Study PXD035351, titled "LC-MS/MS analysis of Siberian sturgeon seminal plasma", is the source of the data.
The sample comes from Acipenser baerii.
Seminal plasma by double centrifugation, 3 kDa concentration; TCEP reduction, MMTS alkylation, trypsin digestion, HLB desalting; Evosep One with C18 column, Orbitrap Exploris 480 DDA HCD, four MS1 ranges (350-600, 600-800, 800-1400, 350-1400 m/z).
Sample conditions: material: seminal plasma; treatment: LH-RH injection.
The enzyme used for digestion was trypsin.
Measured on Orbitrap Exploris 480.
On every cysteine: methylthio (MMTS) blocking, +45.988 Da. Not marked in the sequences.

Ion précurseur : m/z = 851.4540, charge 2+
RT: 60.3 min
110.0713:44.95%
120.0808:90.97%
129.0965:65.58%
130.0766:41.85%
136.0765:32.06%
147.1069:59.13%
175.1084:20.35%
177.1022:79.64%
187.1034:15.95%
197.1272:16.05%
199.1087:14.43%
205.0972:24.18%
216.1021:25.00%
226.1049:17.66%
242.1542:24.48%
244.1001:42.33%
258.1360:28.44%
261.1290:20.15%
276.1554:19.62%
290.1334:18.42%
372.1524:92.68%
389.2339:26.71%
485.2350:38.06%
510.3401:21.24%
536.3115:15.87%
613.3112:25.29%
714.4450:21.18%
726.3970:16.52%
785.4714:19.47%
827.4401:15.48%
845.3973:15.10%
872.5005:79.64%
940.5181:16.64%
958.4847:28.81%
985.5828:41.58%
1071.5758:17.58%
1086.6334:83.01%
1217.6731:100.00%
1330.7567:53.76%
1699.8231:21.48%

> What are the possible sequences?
{"NEQLMTISAGFHLLK": "99%"}

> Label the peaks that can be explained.
1217.6731 -> y11 | 372.1524 -> b3 | 120.0808 -> imm F | 1086.6334 -> y10 | 177.1022 -> int(GF-CO) | 872.5005 -> y8 | 1330.7567 -> y12 | 110.0713 -> imm H | 985.5828 -> y9 | 485.2350 -> b4 | 205.0972 -> int(GF) | 510.3401 -> y4 | 785.4714 -> y7